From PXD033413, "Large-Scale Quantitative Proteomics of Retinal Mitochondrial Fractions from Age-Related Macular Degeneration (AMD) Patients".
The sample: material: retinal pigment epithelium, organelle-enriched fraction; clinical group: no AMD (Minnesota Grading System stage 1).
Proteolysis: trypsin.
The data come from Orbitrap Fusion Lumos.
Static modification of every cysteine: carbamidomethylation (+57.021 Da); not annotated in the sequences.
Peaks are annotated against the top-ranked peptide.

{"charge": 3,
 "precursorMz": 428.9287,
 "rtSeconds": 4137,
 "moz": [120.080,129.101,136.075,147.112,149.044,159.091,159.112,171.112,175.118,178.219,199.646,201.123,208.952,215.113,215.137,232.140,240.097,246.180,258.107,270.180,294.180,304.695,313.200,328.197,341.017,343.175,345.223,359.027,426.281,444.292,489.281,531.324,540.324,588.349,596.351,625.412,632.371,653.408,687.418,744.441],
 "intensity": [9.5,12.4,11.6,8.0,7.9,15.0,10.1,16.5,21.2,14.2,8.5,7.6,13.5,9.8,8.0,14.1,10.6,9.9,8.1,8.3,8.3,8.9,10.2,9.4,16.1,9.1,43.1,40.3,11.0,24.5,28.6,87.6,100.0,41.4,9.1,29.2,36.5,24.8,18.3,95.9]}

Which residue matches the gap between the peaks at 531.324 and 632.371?
The distance between the peaks is 101.047, which fits the residue mass of threonine (T), 101.048.

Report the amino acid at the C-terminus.
That is arginine (R).

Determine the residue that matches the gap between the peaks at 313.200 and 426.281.
With a residue mass of 113.084, leucine or isoleucine (L/I) matches the gap of 113.081.

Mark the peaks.
175.118 -> y1 +R, 232.140 -> y2 +G, 345.223 -> y3 +L, 444.292 -> y4 +V, 531.324 -> y5 +S, 632.371 -> y6 +T, 313.200 -> b3 +GRV, 426.281 -> b4 +I, 540.324 -> b5 +N, 653.408 -> b6 +I, 215.113 -> y2-17, 328.197 -> y3-17, 625.412 -> a6, 171.112 -> internal LG, 215.137 -> internal IT, 270.180 -> internal VLG

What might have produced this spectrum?
GRVINITSVLGR (99%)